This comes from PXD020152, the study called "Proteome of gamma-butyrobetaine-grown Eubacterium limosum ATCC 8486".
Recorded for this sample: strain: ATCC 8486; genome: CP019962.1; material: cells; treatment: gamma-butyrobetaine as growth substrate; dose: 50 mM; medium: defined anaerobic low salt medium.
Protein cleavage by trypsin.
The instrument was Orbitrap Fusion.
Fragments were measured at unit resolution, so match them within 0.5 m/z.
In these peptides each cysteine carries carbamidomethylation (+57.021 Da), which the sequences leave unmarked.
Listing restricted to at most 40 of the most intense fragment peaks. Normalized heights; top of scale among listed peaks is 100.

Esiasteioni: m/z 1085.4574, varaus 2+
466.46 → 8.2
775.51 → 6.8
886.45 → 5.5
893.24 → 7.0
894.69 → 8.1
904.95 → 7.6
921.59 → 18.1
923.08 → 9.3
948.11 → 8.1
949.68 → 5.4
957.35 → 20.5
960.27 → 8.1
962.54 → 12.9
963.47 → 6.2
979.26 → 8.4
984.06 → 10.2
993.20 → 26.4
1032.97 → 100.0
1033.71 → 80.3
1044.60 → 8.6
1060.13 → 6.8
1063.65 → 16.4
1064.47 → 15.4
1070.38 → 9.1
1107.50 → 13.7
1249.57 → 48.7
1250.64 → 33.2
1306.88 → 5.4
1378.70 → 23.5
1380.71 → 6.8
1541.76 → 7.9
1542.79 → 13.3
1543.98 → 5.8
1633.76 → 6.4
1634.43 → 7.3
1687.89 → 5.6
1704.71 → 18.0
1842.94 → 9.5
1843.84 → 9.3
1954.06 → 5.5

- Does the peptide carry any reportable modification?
  Yes. To report: oxidation on M13.

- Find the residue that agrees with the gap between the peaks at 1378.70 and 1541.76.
  gap=163.06; residue=tyrosine (Y); residue mass=163.06

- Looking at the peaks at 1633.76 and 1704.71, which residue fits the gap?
  Peak-to-peak difference 70.95; matches alanine (A), residue mass 71.04.

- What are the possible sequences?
  DAAAGENYEWTDM(ox)YATFAK (confidence 99%)

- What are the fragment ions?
    1249.57 y10
  1250.64 y10 isotope
  1378.70 y11
  957.35 y16++
  921.59 b9 or y15++
  1704.71 b15
  1063.65 y9
  1107.50 b10
  962.54 y8
  466.46 y4
  948.11 y16-H2O++
  1541.76 y12
  893.24 y14++
  775.51 b8-NH3
  1633.76 b14
  963.47 y8 isotope
  1687.89 b15-NH3

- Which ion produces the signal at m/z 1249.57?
  m/z 1249.57 corresponds to y10, i.e. the last 10 residues (WTDMYATFAK), charge 1+.

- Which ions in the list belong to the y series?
  y4, y8, y9, y10, y11, y12, y14 and y16.

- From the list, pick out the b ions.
  b10, b14 and b15.

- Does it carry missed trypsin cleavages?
  Missed sites: 0.